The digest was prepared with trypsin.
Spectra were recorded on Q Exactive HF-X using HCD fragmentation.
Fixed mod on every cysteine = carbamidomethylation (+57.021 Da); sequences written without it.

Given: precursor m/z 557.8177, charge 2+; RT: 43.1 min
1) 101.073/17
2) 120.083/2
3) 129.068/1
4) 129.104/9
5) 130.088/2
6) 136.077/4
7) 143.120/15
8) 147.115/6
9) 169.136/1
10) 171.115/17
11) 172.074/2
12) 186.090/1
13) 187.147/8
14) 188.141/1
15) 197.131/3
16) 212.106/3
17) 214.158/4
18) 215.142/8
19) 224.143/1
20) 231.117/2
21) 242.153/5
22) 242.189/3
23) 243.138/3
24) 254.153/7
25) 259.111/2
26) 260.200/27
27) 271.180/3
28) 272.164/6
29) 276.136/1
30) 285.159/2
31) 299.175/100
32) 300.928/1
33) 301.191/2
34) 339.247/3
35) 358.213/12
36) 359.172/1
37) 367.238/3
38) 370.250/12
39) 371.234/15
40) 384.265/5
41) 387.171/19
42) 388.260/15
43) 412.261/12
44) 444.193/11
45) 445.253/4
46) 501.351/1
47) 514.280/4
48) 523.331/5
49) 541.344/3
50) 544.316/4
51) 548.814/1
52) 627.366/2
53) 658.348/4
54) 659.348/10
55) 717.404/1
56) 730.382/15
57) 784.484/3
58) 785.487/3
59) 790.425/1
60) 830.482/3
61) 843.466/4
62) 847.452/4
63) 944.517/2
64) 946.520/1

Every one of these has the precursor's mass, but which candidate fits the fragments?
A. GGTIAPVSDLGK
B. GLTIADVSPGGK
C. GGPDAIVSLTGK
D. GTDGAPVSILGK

Best fit: B
The b and y ions that match come to 1 for A, 9 for B, 2 for C and 2 for D.

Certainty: 0.99
Interpreted peaks: 129.104 = y1-H2O, 130.088 = y1-NH3, 143.120 = a2, 147.115 = y1, 171.115 = b2, 212.106 = int PGG, 254.153 = b3-H2O, 272.164 = b3, 358.213 = y4, 367.238 = b4-H2O, 544.316 = y6, 548.814 = precursor-H2O^2, 659.348 = y7, 730.382 = y8, 843.466 = y9, 944.517 = y10
Likely interfering peptide: IKAPNVTVGYLNQPR, 3+, precursor 557.33. Ions: 242.189 = b2, 514.280 = y4, 627.366 = y5, 790.425 = y6, 847.452 = y7, 946.520 = y8